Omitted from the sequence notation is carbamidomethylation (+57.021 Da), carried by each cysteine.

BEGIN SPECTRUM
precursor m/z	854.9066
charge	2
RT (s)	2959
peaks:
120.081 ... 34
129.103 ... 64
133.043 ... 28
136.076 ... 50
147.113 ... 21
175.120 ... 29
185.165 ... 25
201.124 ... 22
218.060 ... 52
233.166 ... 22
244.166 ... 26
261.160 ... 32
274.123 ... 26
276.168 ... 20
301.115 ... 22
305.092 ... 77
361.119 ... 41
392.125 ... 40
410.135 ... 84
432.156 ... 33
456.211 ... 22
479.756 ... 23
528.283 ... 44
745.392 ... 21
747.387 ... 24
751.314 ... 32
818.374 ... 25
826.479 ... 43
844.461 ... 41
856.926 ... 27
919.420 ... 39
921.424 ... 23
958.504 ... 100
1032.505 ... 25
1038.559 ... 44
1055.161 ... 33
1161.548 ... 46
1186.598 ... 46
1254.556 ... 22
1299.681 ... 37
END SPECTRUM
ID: KATLAMEVNPMICGSS
Assignment confidence: 90%
Elemental formula: C70H121N19O24S3
Share of listed intensity explained: 39%
Bonds covered: 6 of 15
Precursor neutral mass: 1707.799 Da
Cleavage: one end was not made by the enzyme
Peak labels: 133.04 -> Imm-C(cam) | 305.09 -> int. CGS | 392.13 -> y4-H2O | 410.14 -> y4 | 479.76 -> b9^2+ | 528.28 -> b10^2+ | 745.39 -> b7 | 751.31 -> y7 | 844.46 -> b8 | 958.50 -> b9 | 1186.60 -> b11 | 1299.68 -> b12

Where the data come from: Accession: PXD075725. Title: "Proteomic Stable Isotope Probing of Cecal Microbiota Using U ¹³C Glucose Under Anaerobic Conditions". Digestion was done with trypsin. MS2 spectra: HCD, acquired on Orbitrap Fusion Lumos.